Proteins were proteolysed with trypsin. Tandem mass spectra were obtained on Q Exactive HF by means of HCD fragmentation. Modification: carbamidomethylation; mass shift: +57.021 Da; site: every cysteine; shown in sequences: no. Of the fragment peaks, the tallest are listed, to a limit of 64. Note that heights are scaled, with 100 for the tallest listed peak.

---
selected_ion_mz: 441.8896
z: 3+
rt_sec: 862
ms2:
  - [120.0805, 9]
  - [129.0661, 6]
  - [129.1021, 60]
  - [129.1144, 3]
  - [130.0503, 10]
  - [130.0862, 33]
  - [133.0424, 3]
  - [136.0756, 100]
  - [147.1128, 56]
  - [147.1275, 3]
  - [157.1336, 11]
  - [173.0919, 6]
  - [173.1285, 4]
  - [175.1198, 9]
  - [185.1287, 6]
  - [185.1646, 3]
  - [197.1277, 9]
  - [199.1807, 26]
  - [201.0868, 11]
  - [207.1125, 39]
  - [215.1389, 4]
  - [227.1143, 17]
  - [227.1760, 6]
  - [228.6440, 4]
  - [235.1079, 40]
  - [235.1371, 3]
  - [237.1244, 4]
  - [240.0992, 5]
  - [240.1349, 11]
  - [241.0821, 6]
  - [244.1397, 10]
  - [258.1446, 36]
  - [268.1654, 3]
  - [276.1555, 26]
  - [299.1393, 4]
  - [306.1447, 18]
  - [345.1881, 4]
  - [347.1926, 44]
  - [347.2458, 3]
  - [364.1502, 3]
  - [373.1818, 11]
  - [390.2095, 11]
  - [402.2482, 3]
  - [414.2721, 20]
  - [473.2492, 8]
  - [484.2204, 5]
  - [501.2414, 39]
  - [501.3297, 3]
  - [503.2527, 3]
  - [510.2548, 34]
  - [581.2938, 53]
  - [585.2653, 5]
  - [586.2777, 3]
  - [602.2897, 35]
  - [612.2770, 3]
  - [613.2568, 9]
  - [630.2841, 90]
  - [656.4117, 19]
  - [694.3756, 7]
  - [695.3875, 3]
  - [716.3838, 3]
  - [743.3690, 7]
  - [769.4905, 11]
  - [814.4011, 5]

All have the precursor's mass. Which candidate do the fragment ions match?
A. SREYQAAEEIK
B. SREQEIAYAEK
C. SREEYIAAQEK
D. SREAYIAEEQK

Answer: B
Matched b and y ions per candidate: 3 for A, 12 for B, 4 for C and 3 for D.

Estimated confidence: 99%
Explained peaks:
| m/z | ion |
|---|---|
| 147.1128 | y1 |
| 276.1555 | y2 |
| 347.1926 | y3 |
| 510.2548 | y4 |
| 581.2938 | y5 |
| 694.3756 | y6 |
| 244.1397 | b2 |
| 373.1818 | b3 |
| 501.2414 | b4 |
| 630.2841 | b5 |
| 743.3690 | b6 |
| 814.4011 | b7 |
| 129.1021 | y1-H2O |
| 130.0862 | y1-NH3 |
| 258.1446 | y2-H2O |
| 227.1143 | b2-NH3 |
| 484.2204 | b4-NH3 |
| 612.2770 | b5-H2O |
| 613.2568 | b5-NH3 |
| 345.1881 | a3 |
| 473.2492 | a4 |
| 602.2897 | a5 |
| 157.1336 | internal IA-CO |
| 173.0919 | internal AE-CO |
| 185.1287 | internal IA |
| 201.0868 | internal AE |
| 207.1125 | internal AY-CO |
| 235.1079 | internal AY |
| 306.1447 | internal AYA |
| 364.1502 | internal YAE |
| 129.1144 | Imm-R |
| 136.0756 | Imm-Y |